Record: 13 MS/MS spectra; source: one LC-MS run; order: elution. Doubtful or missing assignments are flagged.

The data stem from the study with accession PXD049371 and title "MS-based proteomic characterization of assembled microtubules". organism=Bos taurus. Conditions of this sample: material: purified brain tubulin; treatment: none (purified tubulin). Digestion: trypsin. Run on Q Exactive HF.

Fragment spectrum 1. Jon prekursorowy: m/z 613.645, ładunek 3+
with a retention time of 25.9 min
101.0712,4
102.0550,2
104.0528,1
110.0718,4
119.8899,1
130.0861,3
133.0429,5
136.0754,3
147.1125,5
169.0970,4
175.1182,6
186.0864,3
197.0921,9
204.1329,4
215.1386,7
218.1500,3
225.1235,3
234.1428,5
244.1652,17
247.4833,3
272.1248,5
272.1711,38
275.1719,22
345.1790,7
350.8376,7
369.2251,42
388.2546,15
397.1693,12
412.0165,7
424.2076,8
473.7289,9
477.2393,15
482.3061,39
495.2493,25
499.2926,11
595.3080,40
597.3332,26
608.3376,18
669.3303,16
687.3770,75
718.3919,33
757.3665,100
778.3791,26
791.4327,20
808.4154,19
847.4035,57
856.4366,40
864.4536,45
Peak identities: 147.1125 (y1 +K), 218.1500 (y2 +A), 275.1719 (y3 +G), 388.2546 (y4 +I), 687.3770 (y7 +GNQ), 847.4035 (y8 +C(cam)), 424.2076 (y8^2), 495.2493 (b4), 608.3376 (b5 +L), 864.4536 (b8 +QAG), 130.0861 (y1-NH3), 499.2926 (y5-NH3), 225.1235 (b2-H2O), 477.2393 (b4-H2O), 718.3919 (b6-H2O), 102.0550 (a1), 215.1386 (a2), 186.0864 (internal GQ), 101.0712 (Q immonium), 110.0718 (H immonium), 133.0429 (C(cam) immonium)
ID: EIVH(ox)LQAGQC(cam)GNQIGAK (35%); EIVH(ox)IQAGQC(cam)GNQIGAK (35%)
Mass alone cannot separate the I and L versions.

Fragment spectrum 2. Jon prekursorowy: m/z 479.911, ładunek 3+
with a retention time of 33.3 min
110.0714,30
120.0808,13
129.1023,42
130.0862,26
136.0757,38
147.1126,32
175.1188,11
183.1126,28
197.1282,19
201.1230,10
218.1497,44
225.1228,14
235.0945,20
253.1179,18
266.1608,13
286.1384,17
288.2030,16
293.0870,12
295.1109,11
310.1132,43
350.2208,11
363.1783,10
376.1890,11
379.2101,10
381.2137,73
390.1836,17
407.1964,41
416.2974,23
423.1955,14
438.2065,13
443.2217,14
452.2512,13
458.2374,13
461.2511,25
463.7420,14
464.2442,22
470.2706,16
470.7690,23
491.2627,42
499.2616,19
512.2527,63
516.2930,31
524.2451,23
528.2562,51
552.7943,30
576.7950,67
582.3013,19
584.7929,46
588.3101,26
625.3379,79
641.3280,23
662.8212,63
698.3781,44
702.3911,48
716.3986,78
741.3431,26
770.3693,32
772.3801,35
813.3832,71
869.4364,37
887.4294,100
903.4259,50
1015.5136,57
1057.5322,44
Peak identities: 147.1126 (y1 +K), 218.1497 (y2 +A), 381.2137 (y3 +Y), 512.2527 (y4 +M), 625.3379 (y5 +L), 887.4294 (y7 +FD), 1015.5136 (y8 +K), 576.7950 (y9^2 +H), 662.8212 (y10^2 +D(cam)), 286.1384 (b2 +LD(cam)), 423.1955 (b3 +H), 813.3832 (b6 +KFD), 407.1964 (b6^2), 463.7420 (b7^2 +L), 129.1023 (y1-H2O), 130.0862 (y1-NH3), 201.1230 (y2-NH3), 499.2616 (y8-H2O^2), 266.1608 (internal HK), 295.1109 (internal MY), 310.1132 (internal D(cam)H), 376.1890 (internal FDL), 438.2065 (internal D(cam)HK), 528.2562 (internal HKFD), 110.0714 (H immonium), 120.0808 (F immonium), 136.0757 (Y immonium)
ID: LD(cam)HKFDLMYAK (70%)

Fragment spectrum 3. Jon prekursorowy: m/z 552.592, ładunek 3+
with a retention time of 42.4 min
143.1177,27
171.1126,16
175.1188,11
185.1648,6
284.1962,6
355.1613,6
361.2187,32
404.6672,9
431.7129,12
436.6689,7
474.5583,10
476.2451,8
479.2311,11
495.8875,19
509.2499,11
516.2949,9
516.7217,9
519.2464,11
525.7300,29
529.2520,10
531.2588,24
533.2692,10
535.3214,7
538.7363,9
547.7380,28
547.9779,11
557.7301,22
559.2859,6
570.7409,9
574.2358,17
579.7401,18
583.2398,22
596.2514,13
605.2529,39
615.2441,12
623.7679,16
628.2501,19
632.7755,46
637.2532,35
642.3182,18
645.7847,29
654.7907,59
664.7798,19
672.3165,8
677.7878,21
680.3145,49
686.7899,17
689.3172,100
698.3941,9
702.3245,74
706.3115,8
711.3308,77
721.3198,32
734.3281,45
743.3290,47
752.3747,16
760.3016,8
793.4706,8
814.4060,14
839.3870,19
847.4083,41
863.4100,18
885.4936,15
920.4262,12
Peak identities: 175.1188 (y1 +R), 361.2187 (y3 +SV), 476.2451 (y4 +D), 579.7401 (y10^2), 637.2532 (y11^2 +D), 686.7899 (y12^2 +V), 743.3290 (y13^2 +L), 495.8875 (y13^3), 171.1126 (b2 +AV), 284.1962 (b3 +L), 559.2859 (y5-CH4SO), 706.3115 (y6-H2O), 814.4060 (y8-CH4SO), 547.7380 (y10-CH4SO^2), 570.7409 (y10-H2O^2), 605.2529 (y11-CH4SO^2), 628.2501 (y11-H2O^2), 654.7907 (y12-CH4SO^2), 677.7878 (y12-H2O^2), 711.3308 (y13-CH4SO^2), 734.3281 (y13-H2O^2), 143.1177 (a2), 531.2588 (precursor-CH4SO^3)
ID: AVLVDLEPGTM(ox)DSVR plus a calcium ion in place of two protons (+37.947 Da), site not determined (70%); AVLVDLEP(ox)GTMDSVR, carrying a calcium ion in place of two protons (+37.947 Da) at an undetermined site (15%)
The doubt is over which residue is modified.

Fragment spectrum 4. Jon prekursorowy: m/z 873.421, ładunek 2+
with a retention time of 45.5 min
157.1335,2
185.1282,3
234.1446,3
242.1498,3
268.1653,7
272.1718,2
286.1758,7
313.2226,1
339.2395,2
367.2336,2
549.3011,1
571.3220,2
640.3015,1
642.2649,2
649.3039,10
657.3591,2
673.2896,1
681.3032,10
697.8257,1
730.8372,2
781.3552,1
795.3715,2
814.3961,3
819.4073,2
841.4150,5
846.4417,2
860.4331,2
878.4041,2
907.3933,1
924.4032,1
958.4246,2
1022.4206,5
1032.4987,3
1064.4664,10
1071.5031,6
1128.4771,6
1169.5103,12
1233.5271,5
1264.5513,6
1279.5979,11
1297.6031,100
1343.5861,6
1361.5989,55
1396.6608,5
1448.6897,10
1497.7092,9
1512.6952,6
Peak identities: 234.1446 (y2 +SK), 1264.5513 (y10), 1361.5989 (y11 +P), 681.3032 (y11^2), 730.8372 (y12^2 +V), 781.3552 (y13^2 +T), 185.1282 (b2 +AL), 286.1758 (b3 +T), 1512.6952 (b13), 1297.6031 (y11-CH4SO), 1343.5861 (y11-H2O), 649.3039 (y11-CH4SO^2), 1396.6608 (y12-CH4SO), 1497.7092 (y13-CH4SO), 268.1653 (b3-H2O), 367.2336 (b4-H2O), 157.1335 (a2)
ID: ALTVPELTQQM(ox)FDSK and a sodium ion in place of a proton (+21.982 Da), position not fixed by the fragments (40%)

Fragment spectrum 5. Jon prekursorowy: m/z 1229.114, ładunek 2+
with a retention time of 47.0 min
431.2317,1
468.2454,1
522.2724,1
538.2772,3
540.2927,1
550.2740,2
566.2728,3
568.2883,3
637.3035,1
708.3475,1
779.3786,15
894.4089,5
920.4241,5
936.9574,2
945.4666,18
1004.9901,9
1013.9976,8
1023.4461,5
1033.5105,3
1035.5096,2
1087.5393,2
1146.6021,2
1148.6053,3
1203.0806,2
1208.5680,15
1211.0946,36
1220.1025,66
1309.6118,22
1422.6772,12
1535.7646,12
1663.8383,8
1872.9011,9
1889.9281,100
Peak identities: 637.3035 (y5), 708.3475 (y6 +A), 779.3786 (y7 +A), 894.4089 (y8 +D), 1023.4461 (y9 +E), 1208.5680 (y11 +GK), 1309.6118 (y12 +T), 1422.6772 (y13 +I), 1535.7646 (y14 +L), 1663.8383 (y15 +Q), 1889.9281 (y17 +PE), 945.4666 (y17^2), 1013.9976 (y18^2 +H), 1087.5393 (y19^2 +F), 431.2317 (b3 +(ac)-QLF), 568.2883 (b4 +H), 1035.5096 (b8), 1148.6053 (b9 +I), 1872.9011 (y17-NH3), 936.9574 (y17-NH3^2), 1004.9901 (y18-H2O^2), 550.2740 (b4-H2O), 540.2927 (a4), 1220.1025 (precursor-H2O^2), 468.2454 (internal PEQL)
ID: (ac)-QLFHPEQLITGKEDAANNYAR (75%)

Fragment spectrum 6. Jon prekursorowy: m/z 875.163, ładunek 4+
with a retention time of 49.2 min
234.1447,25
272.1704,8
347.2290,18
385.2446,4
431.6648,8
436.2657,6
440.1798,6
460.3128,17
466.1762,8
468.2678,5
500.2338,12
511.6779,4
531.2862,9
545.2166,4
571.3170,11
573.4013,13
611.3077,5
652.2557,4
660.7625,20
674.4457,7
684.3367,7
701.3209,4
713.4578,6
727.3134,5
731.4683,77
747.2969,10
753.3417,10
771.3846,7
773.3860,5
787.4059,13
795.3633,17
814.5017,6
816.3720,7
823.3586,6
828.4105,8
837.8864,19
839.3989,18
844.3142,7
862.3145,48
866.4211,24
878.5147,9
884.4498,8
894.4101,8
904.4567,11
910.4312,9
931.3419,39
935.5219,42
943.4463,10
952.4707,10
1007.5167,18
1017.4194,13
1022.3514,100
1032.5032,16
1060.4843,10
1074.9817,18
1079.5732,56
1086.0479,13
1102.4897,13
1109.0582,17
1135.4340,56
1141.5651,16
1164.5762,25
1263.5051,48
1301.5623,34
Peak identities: 234.1447 (y2 +SK), 347.2290 (y3 +I), 460.3128 (y4 +L), 573.4013 (y5 +L), 674.4457 (y6 +T), 731.4683 (y7 +G), 878.5147 (y8 +M(ox)), 935.5219 (y9 +G), 468.2678 (y9^2), 1079.5732 (y11 +GS), 500.2338 (b4), 747.2969 (b6 +SC(cam)), 862.3145 (b7 +D), 431.6648 (b7^2), 1022.3514 (b8 +C(cam)), 511.6779 (b8^2), 1135.4340 (b9 +L), 1263.5051 (b10 +Q), 660.7625 (b11^2 +G), 1017.4194 (b17^2), 1102.4897 (b19^2 +LG), 713.4578 (y7-H2O), 814.5017 (y8-CH4SO), 436.2657 (y9-CH4SO^2), 531.2862 (y11-H2O^2), 1007.5167 (y21-NH3^2), 1109.0582 (y23-H2O^2), 844.3142 (b7-H2O), 652.2557 (b11-NH3^2), 1301.5623 (b25-H2O^2), 385.2446 (internal GTLL)
ID: (ac)-KEAESC(cam)DC(cam)LQGFQLTHSLGGGTGSGM(ox)GTLLISK (85%)
PTMs: acetylation on the N-terminus, carbamidomethylation on C6, carbamidomethylation on C8 and oxidation on M26 | Formula: C145H237N41O53S3 | Share of listed intensity explained: 65% | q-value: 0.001

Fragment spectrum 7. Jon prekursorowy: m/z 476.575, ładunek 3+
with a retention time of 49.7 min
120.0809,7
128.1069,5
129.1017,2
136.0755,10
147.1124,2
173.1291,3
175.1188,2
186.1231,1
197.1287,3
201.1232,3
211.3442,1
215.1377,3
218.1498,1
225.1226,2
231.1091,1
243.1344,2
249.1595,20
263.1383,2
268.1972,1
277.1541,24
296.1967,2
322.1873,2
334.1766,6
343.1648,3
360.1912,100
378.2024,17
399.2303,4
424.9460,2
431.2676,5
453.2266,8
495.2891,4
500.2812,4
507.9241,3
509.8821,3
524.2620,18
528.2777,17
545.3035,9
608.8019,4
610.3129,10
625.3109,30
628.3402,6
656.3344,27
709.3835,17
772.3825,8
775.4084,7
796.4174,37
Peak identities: 175.1188 (y1 +R), 322.1873 (y2 +F), 453.2266 (y3 +M), 524.2620 (y4 +A), 625.3109 (y5 +T), 772.3825 (y6 +F), 399.2303 (b3 +(ac)-RIS), 528.2777 (b4 +E), 656.3344 (b5 +Q), 500.2812 (a4), 628.3402 (a5), 120.0809 (F immonium)
ID: (ac)-RISEQFTAMFR (85%)
PTMs: acetylation on the N-terminus | Formula: C63H98N18O18S | Share of listed intensity explained: 30% | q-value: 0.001

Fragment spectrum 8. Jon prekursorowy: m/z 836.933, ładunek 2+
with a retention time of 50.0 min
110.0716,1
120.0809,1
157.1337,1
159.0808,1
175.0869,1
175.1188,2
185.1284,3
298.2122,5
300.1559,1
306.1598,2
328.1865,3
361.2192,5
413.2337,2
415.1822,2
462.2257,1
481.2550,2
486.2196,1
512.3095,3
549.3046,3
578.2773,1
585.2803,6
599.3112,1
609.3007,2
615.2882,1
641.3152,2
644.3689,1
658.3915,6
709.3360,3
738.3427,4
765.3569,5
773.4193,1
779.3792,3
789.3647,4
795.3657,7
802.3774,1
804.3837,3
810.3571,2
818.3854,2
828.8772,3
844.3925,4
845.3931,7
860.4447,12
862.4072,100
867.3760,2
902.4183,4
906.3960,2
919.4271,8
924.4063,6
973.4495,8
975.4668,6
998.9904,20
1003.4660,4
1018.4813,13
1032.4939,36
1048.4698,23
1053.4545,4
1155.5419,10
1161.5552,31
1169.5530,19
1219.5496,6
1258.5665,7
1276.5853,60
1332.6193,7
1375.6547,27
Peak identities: 175.1188 (y1 +R), 361.2192 (y3 +SV), 765.3569 (y7), 862.4072 (y8 +P), 1048.4698 (y9 +E(cam)), 1161.5552 (y10 +L), 1276.5853 (y11 +D), 1375.6547 (y12 +V), 185.1284 (b2 +AI), 298.2122 (b3 +L), 512.3095 (b5 +VD), 844.3925 (y8-H2O), 1258.5665 (y11-H2O), 157.1337 (a2), 300.1559 (internal LE(cam)), 328.1865 (internal LVD), 415.1822 (internal DLE(cam))
ID: AILVDLE(cam)PGTMDSVR (75%)

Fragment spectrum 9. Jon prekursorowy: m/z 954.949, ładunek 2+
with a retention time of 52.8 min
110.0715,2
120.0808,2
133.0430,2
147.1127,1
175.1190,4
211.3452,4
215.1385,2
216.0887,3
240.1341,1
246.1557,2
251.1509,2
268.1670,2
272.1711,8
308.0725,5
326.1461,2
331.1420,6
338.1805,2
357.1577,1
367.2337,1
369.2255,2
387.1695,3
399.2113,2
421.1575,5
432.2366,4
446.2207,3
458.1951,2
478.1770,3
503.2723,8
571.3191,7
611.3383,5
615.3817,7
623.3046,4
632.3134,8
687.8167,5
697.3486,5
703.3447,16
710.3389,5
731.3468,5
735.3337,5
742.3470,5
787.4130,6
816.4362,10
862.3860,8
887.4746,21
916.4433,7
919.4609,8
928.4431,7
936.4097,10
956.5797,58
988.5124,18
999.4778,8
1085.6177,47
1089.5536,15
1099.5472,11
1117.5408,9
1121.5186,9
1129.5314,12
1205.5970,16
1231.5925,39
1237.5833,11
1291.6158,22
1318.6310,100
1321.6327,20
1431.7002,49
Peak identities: 175.1190 (y1 +R), 246.1557 (y2 +A), 432.2366 (y3 +W), 503.2723 (y4 +A), 632.3134 (y5 +E), 703.3447 (y6 +A), 816.4362 (y7 +I), 887.4746 (y8 +A), 988.5124 (y9 +T), 1231.5925 (y11 +NT(fo)), 1318.6310 (y12 +S), 1431.7002 (y13 +L), 331.1420 (b3 +AVC(cam)), 478.1770 (b4 +M(ox)), 1099.5472 (y10-H2O), 308.0725 (internal C(cam)M(ox)), 421.1575 (internal C(cam)M(ox)L), 133.0430 (C(cam) immonium)
ID: AVC(cam)M(ox)LSNT(fo)TAIAEAWAR (85%)
PTMs: carbamidomethylation on C3, oxidation on M4 and formylation on T8 | Formula: C80H129N23O27S2 | Share of listed intensity explained: 45% | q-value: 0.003

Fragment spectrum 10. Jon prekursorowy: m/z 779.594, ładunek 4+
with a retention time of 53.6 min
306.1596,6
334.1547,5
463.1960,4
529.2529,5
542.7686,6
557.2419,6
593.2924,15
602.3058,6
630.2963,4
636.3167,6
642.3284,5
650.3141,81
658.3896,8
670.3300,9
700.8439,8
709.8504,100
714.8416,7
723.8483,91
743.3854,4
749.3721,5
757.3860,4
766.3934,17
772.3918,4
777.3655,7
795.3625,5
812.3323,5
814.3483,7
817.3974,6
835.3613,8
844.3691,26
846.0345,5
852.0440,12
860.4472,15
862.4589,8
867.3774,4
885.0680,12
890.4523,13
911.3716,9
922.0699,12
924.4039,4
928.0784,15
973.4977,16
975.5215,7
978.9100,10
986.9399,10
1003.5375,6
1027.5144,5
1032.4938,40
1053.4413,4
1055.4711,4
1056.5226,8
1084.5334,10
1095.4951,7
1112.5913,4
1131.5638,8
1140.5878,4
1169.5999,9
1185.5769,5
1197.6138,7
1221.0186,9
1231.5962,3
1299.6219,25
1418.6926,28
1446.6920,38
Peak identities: 658.3896 (y5), 860.4472 (y7 +SD), 1032.4938 (y9 +GD), 1131.5638 (y10 +V), 986.9399 (y18^2), 1055.4711 (y19^2 +H), 1221.0186 (y22^2 +SDE), 814.3483 (y22^3), 852.0440 (y23^3 +I), 885.0680 (y24^3 +V), 928.0784 (y25^3 +E), 334.1547 (b2 +FW), 463.1960 (b3 +E), 911.3716 (b16^2), 306.1596 (a2)
ID: FWEVISDEHGIDPSGNYVGDSDLQLER plus a calcium ion in place of two protons (+37.947 Da), site not determined (40%)

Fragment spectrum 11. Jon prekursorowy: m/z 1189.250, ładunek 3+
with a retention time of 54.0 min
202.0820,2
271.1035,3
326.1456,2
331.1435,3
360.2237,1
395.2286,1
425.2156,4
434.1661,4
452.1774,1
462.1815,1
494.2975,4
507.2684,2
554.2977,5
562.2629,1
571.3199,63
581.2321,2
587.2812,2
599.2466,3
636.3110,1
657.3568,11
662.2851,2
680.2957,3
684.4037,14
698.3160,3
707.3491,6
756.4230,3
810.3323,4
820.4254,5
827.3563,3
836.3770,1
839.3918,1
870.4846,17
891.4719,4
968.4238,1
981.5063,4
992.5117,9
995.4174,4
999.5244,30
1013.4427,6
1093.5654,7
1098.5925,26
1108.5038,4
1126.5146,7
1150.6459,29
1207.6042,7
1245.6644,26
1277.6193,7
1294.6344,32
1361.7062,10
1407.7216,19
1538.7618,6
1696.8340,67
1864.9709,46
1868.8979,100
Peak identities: 360.2237 (y3 +NVK), 571.3199 (y5 +PN), 684.4037 (y6 +I), 870.4846 (y7 +W), 999.5244 (y8 +E), 1098.5925 (y9 +V), 1245.6644 (y10 +F), 554.2977 (y5-NH3), 981.5063 (y8-H2O), 326.1456 (internal PNN), 425.2156 (internal PNNV), 562.2629 (internal FVEW)
ID: MSTKEVDEQLLNVQTRNSSC(cam)FVEWIPNNVK (60%)

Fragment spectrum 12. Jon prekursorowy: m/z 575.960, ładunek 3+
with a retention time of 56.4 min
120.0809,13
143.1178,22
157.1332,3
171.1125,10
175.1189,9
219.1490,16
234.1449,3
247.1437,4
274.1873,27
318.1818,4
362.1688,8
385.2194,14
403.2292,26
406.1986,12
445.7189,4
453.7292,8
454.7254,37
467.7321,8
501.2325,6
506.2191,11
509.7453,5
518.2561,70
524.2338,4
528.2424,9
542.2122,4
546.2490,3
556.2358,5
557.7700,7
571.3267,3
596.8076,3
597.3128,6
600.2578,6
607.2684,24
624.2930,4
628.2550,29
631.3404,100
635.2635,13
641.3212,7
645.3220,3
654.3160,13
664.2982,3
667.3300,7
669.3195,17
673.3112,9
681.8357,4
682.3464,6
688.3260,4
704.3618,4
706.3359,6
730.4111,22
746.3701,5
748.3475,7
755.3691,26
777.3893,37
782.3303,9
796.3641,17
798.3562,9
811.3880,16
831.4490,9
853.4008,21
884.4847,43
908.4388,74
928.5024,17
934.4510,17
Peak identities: 175.1189 (y1 +R), 274.1873 (y2 +V), 403.2292 (y3 +E), 518.2561 (y4 +D), 631.3404 (y5 +I), 730.4111 (y6 +V), 831.4490 (y7 +T), 928.5024 (y8 +P), 171.1125 (b2 +AV), 318.1818 (b3 +F), 556.2358 (b5 +VD(al)), 669.3195 (b6 +L), 798.3562 (b7 +E), 385.2194 (y3-H2O), 501.2325 (y4-NH3), 143.1178 (a2), 528.2424 (a5), 641.3212 (a6), 219.1490 (internal VF-CO), 247.1437 (internal VF), 120.0809 (F immonium)
ID: AVFVDLEPTVIDEVR plus an aluminium ion in place of three protons (+23.958 Da), site not determined (90%)

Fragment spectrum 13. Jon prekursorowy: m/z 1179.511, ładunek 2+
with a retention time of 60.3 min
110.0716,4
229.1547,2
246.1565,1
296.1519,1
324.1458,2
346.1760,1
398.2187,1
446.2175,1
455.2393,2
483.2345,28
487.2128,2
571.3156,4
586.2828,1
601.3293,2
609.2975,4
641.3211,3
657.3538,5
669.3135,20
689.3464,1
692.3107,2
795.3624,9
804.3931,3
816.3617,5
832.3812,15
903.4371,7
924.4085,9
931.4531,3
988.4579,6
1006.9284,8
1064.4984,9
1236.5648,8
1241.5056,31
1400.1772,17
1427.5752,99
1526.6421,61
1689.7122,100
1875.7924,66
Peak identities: 246.1565 (y2 +AR), 609.2975 (y5 +FSE), 795.3624 (y7 +GE), 924.4085 (y8 +E), 1241.5056 (y11 +GME), 1427.5752 (y13 +GE), 1526.6421 (y14 +V), 1689.7122 (y15 +Y), 1875.7924 (y16 +W), 1006.9284 (y17^2 +H), 346.1760 (b3 +(fo)-AFV), 483.2345 (b4 +H), 669.3135 (b5 +W), 832.3812 (b6 +Y), 931.4531 (b7 +V), 988.4579 (b8 +G), 455.2393 (a4), 641.3211 (a5), 296.1519 (internal HW-CO), 324.1458 (internal HW), 110.0716 (H immonium)
ID: (fo)-AFVHWYVGEGMEEGEFSEAR (80%)